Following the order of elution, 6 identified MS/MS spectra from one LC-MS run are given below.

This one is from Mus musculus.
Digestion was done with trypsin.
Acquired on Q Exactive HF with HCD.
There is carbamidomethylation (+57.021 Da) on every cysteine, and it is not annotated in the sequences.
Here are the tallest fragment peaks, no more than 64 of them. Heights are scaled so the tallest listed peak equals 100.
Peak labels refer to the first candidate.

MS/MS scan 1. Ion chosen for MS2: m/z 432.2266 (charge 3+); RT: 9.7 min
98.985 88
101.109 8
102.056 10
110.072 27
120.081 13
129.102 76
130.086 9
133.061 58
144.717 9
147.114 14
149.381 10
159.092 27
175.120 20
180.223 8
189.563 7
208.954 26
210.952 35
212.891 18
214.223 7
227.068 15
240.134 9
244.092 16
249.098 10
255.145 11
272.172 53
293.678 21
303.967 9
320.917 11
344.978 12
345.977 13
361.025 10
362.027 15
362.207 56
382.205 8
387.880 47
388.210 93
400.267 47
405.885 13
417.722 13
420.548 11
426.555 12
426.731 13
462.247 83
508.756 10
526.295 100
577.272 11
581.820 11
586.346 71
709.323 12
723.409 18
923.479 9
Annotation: {"y1 +R": 175.120, "y2 +P": 272.172, "y3 +K": 400.267, "y4 +W": 586.346, "y4^2": 293.678, "y5 +H": 723.409, "y5^2": 362.207, "y6^2 +E": 426.731, "y7 +A": 923.479, "y7^2": 462.247, "y8^2 +K": 526.295, "b2 +DQ": 244.092, "b6": 709.323, "y2-17": 255.145, "y6-18^2": 417.722, "b2-17": 227.068, "precursor-17^3": 426.555, "imm. K": 101.109, "imm. E": 102.056, "imm. H": 110.072, "imm. W": 159.092}
Candidates:
1. DQKAEHWKPR - confident
Error: +0.1 ppm; Protein: Pre-B-cell leukemia transcription factor-interacting protein 1 (Pbxip1, Q3TVI8); Residues: 485-494

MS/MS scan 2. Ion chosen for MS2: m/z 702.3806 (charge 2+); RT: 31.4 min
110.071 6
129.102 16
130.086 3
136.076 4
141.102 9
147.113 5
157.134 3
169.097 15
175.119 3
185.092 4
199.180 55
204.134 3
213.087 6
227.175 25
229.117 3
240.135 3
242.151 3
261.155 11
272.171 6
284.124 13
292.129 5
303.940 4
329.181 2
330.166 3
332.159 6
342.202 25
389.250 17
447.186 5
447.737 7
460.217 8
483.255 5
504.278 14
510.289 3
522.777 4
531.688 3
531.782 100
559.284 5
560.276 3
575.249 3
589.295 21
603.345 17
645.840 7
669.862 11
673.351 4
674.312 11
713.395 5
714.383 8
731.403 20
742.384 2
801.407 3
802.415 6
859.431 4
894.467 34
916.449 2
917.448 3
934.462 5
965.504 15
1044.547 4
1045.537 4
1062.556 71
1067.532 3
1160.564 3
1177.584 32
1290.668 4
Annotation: {"y1 +K": 147.113, "y2 +G": 204.134, "y3 +G": 261.155, "y4 +K": 389.250, "y5 +D": 504.278, "y6 +V": 603.345, "y7 +Q": 731.403, "y8 +Y": 894.467, "y8^2": 447.737, "y9 +A": 965.504, "y9^2": 483.255, "y10 +P": 1062.556, "y10^2": 531.782, "y11 +D": 1177.584, "y11^2": 589.295, "y12 +L": 1290.668, "y12^2": 645.840, "b2 +IL": 227.175, "b3 +D": 342.202, "b5 +PA": 510.289, "b6 +Y": 673.351, "b7 +Q": 801.407, "y1-18": 129.102, "y1-17": 130.086, "y7-18": 713.395, "y7-17": 714.383, "y10-18": 1044.547, "y10-17": 1045.537, "y10-18^2": 522.777, "y11-17": 1160.564, "a2": 199.180, "PA-28 internal": 141.102, "PA internal": 169.097, "DP-28 internal": 185.092, "DP internal": 213.087, "LD internal": 229.117, "DPA internal": 284.124, "YQ internal": 292.129, "PAY internal": 332.159, "DPAY internal": 447.186, "PAYQ internal": 460.217, "PAYQV internal": 559.284, "PAYQVD internal": 674.312, "imm. Y": 136.076}
Candidates:
1. ILDPAYQVDKGGK - confident
Error: +0.7 ppm; Protein: Myosin-binding protein C, slow-type (Mybpc1, A0A571BEN1); Residues: 244-256

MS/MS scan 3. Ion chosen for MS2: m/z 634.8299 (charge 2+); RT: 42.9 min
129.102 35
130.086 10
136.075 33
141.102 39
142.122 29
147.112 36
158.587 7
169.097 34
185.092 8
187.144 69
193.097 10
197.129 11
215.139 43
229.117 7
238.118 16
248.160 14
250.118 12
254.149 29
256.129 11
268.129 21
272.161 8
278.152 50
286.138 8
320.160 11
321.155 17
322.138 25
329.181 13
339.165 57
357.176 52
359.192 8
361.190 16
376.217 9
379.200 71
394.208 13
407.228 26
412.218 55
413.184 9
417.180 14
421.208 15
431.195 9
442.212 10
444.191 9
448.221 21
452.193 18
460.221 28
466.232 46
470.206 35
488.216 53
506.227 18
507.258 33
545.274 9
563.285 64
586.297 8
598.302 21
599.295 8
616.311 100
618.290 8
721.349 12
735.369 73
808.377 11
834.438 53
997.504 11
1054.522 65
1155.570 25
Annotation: {"y1 +K": 147.112, "y2 +T": 248.160, "y3 +Q": 376.217, "y4 +M": 507.258, "y6 +VE": 735.369, "y7 +V": 834.438, "y8 +Y": 997.504, "y9 +G": 1054.522, "y10 +T": 1155.570, "b2 +IT": 215.139, "b3 +G": 272.161, "y1-18": 129.102, "y1-17": 130.086, "y3-17": 359.192, "y5-18": 618.290, "b2-18": 197.129, "b3-18": 254.149, "a2": 187.144, "GYV internal": 320.160, "TGY internal": 322.138, "TGYV internal": 421.208, "VEMQ internal": 488.216, "imm. Y": 136.075}
Candidates:
1. ITGYVVEMQTK - confident
Error: -2.3 ppm; Protein: Titin (Ttn, A2ASS6); Residues: 27116-27126

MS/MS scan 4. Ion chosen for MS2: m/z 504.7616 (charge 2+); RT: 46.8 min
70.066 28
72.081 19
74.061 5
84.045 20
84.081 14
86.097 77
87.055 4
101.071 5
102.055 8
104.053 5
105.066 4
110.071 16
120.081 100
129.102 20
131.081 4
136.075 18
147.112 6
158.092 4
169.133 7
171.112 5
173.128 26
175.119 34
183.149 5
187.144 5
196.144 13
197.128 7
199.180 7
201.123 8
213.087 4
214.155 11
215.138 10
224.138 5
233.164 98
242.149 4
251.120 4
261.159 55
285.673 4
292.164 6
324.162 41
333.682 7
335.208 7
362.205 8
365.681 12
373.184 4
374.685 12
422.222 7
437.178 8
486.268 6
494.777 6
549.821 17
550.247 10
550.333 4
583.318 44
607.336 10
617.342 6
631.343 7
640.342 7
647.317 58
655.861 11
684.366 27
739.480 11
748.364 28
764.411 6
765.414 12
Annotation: {"y1 +R": 175.119, "y3 +M(ox)D": 437.178, "y5 +PL": 647.317, "y5^2": 324.162, "y6 +T": 748.364, "y6^2": 374.685, "b2 +FL": 261.159, "b3 +T": 362.205, "y1-17": 158.092, "y3-64": 373.184, "y4-64": 486.268, "y5-64": 583.318, "y5-64^2": 292.164, "y6-64": 684.366, "y6-18^2": 365.681, "y7-18^2": 422.222, "a2": 233.164, "LT-28 internal": 187.144, "LT-18 internal": 197.128, "LT internal": 215.138, "imm. P": 70.066, "imm. T": 74.061, "imm. L/I": 86.097, "imm. M": 104.053, "imm. F": 120.081}
Candidates:
1. FLTPLM(ox)DR - confident
Error: -2.3 ppm; Protein: Myosin-binding protein C, fast-type (Mybpc2, Q5XKE0); Residues: 1045-1052

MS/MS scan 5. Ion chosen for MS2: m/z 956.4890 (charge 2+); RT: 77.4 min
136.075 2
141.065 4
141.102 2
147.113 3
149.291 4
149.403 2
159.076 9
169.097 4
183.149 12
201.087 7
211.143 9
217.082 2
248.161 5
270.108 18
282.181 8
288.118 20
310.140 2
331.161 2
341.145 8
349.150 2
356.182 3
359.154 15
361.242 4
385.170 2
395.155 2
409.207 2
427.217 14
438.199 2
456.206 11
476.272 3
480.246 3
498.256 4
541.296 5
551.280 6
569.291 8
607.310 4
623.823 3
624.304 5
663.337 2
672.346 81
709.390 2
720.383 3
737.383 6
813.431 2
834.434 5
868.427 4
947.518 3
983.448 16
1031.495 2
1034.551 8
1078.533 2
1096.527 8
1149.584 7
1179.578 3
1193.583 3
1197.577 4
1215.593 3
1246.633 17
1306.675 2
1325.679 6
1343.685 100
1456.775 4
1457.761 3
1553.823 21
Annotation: {"y1 +K": 147.113, "y2 +T": 248.161, "y3 +I": 361.242, "y4 +D": 476.272, "y5 +M": 607.310, "y6 +I": 720.383, "y7 +N": 834.434, "y8 +L": 947.518, "y9 +S": 1034.551, "y10 +D": 1149.584, "y11 +P": 1246.633, "y11^2": 623.823, "y12 +P": 1343.685, "y12^2": 672.346, "y13 +L": 1456.775, "y14 +P": 1553.823, "b2 +AS": 159.076, "b3 +E": 288.118, "b4 +A": 359.154, "b5 +P": 456.206, "b6 +L": 569.291, "b11": 1078.533, "y12-18": 1325.679, "y12-18^2": 663.337, "b2-18": 141.065, "b3-18": 270.108, "b4-18": 341.145, "b5-18": 438.199, "b6-18": 551.280, "a4": 331.161, "a6": 541.296, "AP-28 internal": 141.102, "AP internal": 169.097, "PL-28 internal": 183.149, "EA internal": 201.087, "PL internal": 211.143, "SE internal": 217.082, "APL internal": 282.181, "PPD internal": 310.140, "SEAP internal": 385.170}
Candidates:
1. ASEAPLPPDSLNIMDITK - confident
Error: -1.3 ppm; Protein: Titin (Ttn, A2ASS6); Residues: 22750-22767

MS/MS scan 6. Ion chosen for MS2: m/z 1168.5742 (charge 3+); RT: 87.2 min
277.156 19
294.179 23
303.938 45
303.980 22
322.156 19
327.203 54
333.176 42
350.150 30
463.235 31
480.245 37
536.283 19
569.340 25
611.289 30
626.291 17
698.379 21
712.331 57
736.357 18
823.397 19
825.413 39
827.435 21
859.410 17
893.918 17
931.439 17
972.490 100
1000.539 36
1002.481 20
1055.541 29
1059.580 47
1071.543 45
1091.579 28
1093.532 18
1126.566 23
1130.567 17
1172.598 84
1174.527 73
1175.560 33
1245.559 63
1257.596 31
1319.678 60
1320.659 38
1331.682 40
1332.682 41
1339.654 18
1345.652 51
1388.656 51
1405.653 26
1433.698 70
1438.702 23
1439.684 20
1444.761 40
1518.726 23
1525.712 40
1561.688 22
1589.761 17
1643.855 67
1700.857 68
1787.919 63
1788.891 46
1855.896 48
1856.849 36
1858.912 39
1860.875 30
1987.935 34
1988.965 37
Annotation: {"y3 +GEK": 333.176, "y4 +F": 480.245, "y5 +M": 611.289, "y6 +T": 712.331, "y7 +L": 825.413, "y8 +F": 972.490, "y9 +V": 1071.543, "y9^2": 536.283, "y10 +T": 1172.598, "y11 +F": 1319.678, "y12 +N": 1433.698, "y14 +PI": 1643.855, "y15 +G": 1700.857, "y16 +S": 1787.919, "y17 +A": 1858.912, "b3 +LNV": 327.203, "b5 +KN": 569.340, "b6 +E": 698.379, "b7 +E": 827.435, "b9 +LD": 1055.541, "b10 +A": 1126.566, "b11 +M": 1257.596, "b12 +M": 1388.656, "b14^2 +KE": 823.397, "b17 +ASG": 1860.875, "b16-17^2": 893.918, "b26-17^2": 1438.702}
Candidates:
1. LNVKNEELDAMMKEASGPINFTVFLTMFGEK - confident
Error: -5.1 ppm